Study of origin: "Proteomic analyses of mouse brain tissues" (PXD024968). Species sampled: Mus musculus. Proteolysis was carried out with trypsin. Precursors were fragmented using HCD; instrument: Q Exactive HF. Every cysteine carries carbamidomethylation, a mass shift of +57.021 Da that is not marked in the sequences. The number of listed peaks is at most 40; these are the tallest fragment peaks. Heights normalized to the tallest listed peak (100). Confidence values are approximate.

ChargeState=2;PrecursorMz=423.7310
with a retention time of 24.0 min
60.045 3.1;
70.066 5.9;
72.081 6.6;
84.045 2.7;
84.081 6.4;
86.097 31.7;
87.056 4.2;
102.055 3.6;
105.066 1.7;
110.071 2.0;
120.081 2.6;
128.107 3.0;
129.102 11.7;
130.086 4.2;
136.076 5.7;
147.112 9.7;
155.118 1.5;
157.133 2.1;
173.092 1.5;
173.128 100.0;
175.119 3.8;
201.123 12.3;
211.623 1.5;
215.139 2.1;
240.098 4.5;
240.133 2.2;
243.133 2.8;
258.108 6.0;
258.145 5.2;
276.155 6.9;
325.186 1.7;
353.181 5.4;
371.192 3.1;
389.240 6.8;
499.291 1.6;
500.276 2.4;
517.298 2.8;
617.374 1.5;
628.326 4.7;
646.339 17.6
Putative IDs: {"SIEQLEK": 0.99}
Monoisotopic mass: 845.4494 Da
Precursor mass error: -2.4 ppm
Explained intensity: 84%
Bonds covered: 5 of 6
Protein match: Glycerol-3-phosphate dehydrogenase [NAD(+)], cytoplasmic (Gpd1, P13707)
Taxon: Mus musculus
Measured neutral mass: 845.447 Da
Residues the ladder does not order: S1-I2
Fragment annotation: {"a2": 173.128, "immonium L/I": 86.097, "y5": 646.339, "b2": 201.123, "y1-H2O": 129.102, "y1": 147.112, "y2": 276.155, "y3": 389.240, "immonium K-NH3": 84.081, "EQ internal": 258.108, "IEQ-H2O internal": 353.181, "y2-H2O": 258.145, "y5-H2O": 628.326, "EQ-H2O internal": 240.098, "y1-NH3": 130.086, "immonium E": 102.055, "a1": 60.045, "IEQ internal": 371.192, "IE internal": 243.133, "y4": 517.298, "immonium E-H2O": 84.045, "IE-CO internal": 215.139, "y4-H2O": 499.291}